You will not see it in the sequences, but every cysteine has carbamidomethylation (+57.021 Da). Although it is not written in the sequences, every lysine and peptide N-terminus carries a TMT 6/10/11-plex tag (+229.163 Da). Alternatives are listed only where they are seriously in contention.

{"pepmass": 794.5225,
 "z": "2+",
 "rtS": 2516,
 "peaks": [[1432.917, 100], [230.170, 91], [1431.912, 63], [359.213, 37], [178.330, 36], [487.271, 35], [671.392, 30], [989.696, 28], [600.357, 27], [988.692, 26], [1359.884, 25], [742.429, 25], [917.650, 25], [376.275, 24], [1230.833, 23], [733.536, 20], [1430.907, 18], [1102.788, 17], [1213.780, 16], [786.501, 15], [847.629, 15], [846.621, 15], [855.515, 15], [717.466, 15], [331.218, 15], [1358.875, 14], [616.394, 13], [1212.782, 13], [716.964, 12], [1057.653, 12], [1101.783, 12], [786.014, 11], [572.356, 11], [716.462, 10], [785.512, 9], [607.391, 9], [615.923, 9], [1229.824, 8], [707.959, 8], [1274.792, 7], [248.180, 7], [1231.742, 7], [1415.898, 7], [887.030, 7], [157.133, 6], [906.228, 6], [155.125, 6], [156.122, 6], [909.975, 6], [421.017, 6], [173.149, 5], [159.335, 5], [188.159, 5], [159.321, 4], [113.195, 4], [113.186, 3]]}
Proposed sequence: EQLAALKK
Conf.: firm
PTMs: only the fixed ones | Matched intensity: 51% | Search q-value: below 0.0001 | Source protein: ATPase inhibitor, mitochondrial (ATP5IF1, Q9UII2) | Organism: Homo sapiens | Precursor neutral mass: 1587.030 Da | Order not fixed by the main ion series: none
Interpreted peaks:
tag ion	230.170
a1+	331.218
b1+	359.213
y1+	376.275
b2+	487.271
a3+	572.356
b3+	600.357
b4+	671.392
y2+	733.536
b5+	742.429
p-H2O++	785.512
p-NH3++	786.014
y3+	846.621
y3+ isotope	847.629
b6+	855.515
y4+	917.650
y5+	988.692
y5+ isotope	989.696
y6+	1101.783
b7+	1212.782
b7+ isotope	1213.780
y7+	1229.824

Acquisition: Sample species: Homo sapiens. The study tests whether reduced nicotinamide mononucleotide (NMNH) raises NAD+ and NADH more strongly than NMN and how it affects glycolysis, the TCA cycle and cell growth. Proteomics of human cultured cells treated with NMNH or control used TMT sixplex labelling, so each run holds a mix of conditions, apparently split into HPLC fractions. The sample: material: cultured cells. The digesting enzyme was trypsin. For these measurements the instrument was Orbitrap Fusion Lumos and fragmentation was done by HCD.